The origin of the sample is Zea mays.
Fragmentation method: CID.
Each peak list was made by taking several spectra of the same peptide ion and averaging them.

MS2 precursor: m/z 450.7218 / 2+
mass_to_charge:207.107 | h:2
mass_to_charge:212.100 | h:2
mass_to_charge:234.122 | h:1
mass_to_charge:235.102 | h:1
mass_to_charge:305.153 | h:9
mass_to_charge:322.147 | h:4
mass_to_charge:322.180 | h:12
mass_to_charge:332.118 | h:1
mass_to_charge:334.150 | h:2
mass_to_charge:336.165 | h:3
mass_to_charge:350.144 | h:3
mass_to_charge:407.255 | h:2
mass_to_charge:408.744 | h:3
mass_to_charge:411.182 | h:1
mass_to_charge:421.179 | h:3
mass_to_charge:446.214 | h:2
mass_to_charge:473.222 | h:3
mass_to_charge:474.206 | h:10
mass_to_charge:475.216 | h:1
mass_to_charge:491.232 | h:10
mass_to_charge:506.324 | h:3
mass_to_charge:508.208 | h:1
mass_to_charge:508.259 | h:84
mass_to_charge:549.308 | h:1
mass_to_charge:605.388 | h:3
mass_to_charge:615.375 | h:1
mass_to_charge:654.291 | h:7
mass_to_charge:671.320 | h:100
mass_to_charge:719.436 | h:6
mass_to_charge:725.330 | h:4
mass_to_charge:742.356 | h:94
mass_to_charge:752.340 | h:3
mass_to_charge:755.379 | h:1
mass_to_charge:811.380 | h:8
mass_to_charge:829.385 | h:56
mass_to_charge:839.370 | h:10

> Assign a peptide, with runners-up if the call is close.
ASAYWFR [almost certain]

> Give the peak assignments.
mz,ion
671.320,y4
742.356,y5
508.259,y3
829.385,y6
322.180,y2
491.232,y3-17
305.153,y2-17
811.380,y6-18
654.291,y4-17
322.147,internal YW-28
725.330,y5-17
421.179,internal AYW
336.165,y4^2
350.144,internal YW
334.150,internal WF
207.107,internal AY-28
212.100,b3-18
508.208,internal SAYW
235.102,internal AY

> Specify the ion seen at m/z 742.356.
m/z 742.356 is identified as y5, representing the last 5 residues (AYWFR), charge 1+.

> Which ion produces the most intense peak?
m/z: 671.320 | Ion: y4 | Description: the last 4 residues (YWFR), charge 1+